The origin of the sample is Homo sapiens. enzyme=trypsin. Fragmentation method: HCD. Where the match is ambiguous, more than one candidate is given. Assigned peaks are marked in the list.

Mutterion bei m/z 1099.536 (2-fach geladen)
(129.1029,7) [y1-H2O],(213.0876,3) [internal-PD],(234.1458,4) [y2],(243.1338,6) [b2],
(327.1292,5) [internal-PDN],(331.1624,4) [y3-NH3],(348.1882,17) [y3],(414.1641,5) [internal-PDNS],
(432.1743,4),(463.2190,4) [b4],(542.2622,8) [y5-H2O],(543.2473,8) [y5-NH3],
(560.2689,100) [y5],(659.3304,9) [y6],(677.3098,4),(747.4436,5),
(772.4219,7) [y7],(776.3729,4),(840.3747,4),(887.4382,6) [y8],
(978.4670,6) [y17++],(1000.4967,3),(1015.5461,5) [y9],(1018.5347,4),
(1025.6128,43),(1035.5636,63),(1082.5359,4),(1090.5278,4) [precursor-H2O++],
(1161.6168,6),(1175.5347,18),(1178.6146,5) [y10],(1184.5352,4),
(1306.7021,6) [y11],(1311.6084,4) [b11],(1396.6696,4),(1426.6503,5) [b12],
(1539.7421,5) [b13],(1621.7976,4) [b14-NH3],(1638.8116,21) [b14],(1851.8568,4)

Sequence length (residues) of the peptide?
19 amino acid residues.

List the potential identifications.
1. LEYGDNAEKYKDLVPDNSK (prob. 99%)

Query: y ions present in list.
y2, y3, y5, y6, y7, y8, y9, y10, y11 and y17.

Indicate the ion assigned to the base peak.
The peak at m/z 560.2689 is y5: the last 5 residues (PDNSK), charge 1+.

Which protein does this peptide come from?
RNA transcription, translation and transport factor protein (RTRAF, Q9Y224), residues 90 to 108.

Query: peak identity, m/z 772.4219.
m/z: 772.4219 | Ion: y7 | Description: the last 7 residues (LVPDNSK), charge 1+